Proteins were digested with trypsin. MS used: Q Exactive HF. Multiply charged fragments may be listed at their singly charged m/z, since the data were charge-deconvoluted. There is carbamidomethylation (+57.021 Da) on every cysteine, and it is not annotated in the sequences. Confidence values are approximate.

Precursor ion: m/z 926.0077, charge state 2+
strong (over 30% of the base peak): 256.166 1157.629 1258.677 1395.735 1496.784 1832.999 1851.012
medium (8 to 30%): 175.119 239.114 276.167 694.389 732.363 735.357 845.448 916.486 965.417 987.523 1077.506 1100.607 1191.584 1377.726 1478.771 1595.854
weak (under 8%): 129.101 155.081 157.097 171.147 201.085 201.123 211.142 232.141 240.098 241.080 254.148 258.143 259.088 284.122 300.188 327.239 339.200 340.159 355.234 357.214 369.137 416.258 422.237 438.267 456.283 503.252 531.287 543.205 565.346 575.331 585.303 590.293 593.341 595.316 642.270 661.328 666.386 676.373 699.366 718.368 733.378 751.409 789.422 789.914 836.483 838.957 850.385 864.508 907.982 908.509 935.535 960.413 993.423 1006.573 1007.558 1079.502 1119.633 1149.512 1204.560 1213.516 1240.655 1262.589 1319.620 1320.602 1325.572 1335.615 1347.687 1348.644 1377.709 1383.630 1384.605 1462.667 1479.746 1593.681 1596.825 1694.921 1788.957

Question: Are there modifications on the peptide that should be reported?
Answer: None.

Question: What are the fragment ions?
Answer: 129.101 a2, 157.097 b2, 175.119 y1, 201.123 internal VT, 239.114 internal TH, 256.166 b3, 327.239 a4, 355.234 b4, 438.267 b5-H2O, 456.283 b5, 565.346 a6, 575.331 b6-H2O, 590.293 y5, 593.341 b6, 661.328 y6, 676.373 b7-H2O, 694.389 b7, 732.363 y7, 751.409 b8, 789.422 y16-H2O²⁺, 789.914 y16-NH3²⁺, 838.957 b18²⁺, 845.448 y8, 916.486 y9, 935.535 b10, 987.523 y10, 1006.573 b11, 1100.607 y11, 1157.629 y12, 1240.655 y13-H2O, 1258.677 y13, 1377.726 y14-H2O, 1395.735 y14, 1478.771 y15-H2O, 1479.746 y15-NH3, 1496.784 y15, 1595.854 y16, 1694.921 y17, 1851.012 prec

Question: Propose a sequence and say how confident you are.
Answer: {"GVVVTHTGLAALAASQAER": 0.99}

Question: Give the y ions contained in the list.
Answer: y1, y5, y6, y7, y8, y9, y10, y11, y12, y13, y14, y15, y16 and y17.

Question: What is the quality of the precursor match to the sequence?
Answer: Compared with the calculated m/z (926.0078), the error amounts to -0.1 ppm.

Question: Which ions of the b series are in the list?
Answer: b2, b3, b4, b5, b6, b7, b8, b10, b11 and b18.

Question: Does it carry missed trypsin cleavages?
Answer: None were missed.